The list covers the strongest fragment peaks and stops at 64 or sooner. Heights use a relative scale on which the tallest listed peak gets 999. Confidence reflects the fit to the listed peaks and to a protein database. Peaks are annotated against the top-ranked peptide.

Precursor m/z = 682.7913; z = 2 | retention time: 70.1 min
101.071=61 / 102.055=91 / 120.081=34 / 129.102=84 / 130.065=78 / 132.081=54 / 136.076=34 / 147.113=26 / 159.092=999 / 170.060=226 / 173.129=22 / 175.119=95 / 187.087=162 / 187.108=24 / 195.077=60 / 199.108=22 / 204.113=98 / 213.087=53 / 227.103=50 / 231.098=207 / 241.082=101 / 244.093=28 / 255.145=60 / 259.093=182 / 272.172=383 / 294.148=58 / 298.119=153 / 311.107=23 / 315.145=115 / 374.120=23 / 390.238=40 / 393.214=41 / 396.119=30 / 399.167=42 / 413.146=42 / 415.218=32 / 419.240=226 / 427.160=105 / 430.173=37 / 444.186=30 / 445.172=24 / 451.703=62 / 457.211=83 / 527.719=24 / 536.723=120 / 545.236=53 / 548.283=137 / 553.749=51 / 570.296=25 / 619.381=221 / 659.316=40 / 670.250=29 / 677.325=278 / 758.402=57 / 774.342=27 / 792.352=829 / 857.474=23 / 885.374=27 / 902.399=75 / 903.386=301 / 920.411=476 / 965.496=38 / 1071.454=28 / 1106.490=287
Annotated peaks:
  101.071 Q immonium
  102.055 a1
  120.081 F immonium
  159.092 W immonium
  175.119 y1
  231.098 a2
  241.082 b2-H2O
  244.093 QD internal
  255.145 y2-NH3
  259.093 b2
  272.172 y2
  315.145 WQ internal
  374.120 DEE internal
  419.240 y3
  427.160 b3-H2O
  430.173 WQD internal
  444.186 EWQ internal
  445.172 b3
  451.703 y7-H2O^2+
  545.236 y8-NH3^2+
  548.283 y4
  553.749 y8^2+
  659.316 y5-H2O
  670.250 b5-H2O
  677.325 y5
  774.342 y6-H2O
  792.352 y6
  902.399 y7-H2O
  903.386 y7-NH3
  920.411 y7
  1106.490 y8
Candidate sequences:
* EEWQDEEFPR, 99%
Modifications: none
Elemental formula: C60H81N15O22
Mass error: -0.0 ppm
Backbone bonds with an ion: 8 of 9
Protein match: Bcl-2/adenovirus E1B 19 kDa-interacting protein 2-like protein (BNIPL, Q7Z465)
Location: 37-46
Protein's organism: Homo sapiens

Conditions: Sample: Homo sapiens. Experimental condition: material: saliva; clinical group: healthy; fraction: 8. Peptides were produced with trypsin as the protease. MS/MS fragmentation: HCD.